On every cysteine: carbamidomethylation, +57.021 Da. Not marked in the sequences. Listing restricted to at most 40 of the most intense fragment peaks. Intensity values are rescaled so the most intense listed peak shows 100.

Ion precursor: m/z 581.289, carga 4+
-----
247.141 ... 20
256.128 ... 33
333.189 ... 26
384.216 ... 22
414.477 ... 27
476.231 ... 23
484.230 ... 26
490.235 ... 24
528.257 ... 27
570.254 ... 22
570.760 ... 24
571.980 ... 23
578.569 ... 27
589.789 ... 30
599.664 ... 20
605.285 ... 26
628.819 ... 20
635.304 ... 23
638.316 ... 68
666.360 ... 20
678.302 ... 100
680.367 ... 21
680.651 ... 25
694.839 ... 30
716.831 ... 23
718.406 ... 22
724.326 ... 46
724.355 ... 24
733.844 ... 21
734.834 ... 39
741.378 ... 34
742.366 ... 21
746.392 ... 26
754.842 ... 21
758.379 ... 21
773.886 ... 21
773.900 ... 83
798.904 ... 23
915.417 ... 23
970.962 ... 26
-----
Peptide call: (carb)-KIPEETILTDSHHVWCWK
Probability: 30%
Runners-up: anything else (70%)
Annotation:
247.14	b4-H2O^2
333.19	y2
490.24	y11^3
570.25	y8^2
570.76	y8^2 iso1
678.30	y10^2
724.36	b6-NH3
734.83	y11^2
741.38	b6
915.42	y6
970.96	y15^2

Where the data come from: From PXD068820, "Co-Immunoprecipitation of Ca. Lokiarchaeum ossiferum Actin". Sample organism: Candidatus Lokiarchaeum ossiferum. Experimental condition: material: formaldehyde-crosslinked cell lysate; treatment: IgG beads (control); extract: immunoprecipitation, on-bead digest. Enzyme used for proteolysis: trypsin. Run on timsTOF HT.